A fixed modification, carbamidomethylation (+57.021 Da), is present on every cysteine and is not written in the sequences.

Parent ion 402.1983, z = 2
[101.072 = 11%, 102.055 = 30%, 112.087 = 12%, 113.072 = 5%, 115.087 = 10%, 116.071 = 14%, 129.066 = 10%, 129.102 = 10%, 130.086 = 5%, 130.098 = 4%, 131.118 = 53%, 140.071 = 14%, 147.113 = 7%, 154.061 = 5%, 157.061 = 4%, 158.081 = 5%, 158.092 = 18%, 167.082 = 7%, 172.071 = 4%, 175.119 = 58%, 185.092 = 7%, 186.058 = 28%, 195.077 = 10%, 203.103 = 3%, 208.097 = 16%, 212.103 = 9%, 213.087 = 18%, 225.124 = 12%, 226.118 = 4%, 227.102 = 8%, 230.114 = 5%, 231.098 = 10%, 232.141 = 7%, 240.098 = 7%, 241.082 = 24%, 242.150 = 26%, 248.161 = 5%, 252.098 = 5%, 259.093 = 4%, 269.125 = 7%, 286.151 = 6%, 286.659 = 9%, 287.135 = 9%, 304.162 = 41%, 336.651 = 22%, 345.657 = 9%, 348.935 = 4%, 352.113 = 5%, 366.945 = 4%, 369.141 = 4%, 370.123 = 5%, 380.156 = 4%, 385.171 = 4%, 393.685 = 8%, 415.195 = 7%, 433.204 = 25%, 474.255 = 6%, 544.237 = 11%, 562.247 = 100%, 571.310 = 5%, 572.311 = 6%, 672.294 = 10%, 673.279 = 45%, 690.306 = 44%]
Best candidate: LGAEEER
Certainty: 75%
Other possibilities: another sequence or form - 25%
What each peak is: 175.119 [y1], 304.162 [y2], 433.204 [y3], 562.247 [y4], 690.306 [y6], 345.657 [y6^2+], 242.150 [b3], 158.092 [y1-NH3], 286.151 [y2-H2O], 287.135 [y2-NH3], 415.195 [y3-H2O], 544.237 [y4-H2O], 672.294 [y6-H2O], 673.279 [y6-NH3], 336.651 [y6-H2O^2+], 393.685 [p-NH3^2+], 101.072 [int GA-CO], 129.066 [int GA], 231.098 [int EE-CO], 241.082 [int EE-H2O], 259.093 [int EE], 102.055 [immonium E], 112.087 [immonium R-NH3]

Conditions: Organism of origin: Brugia malayi. Protease: trypsin. Data acquired on Q Exactive.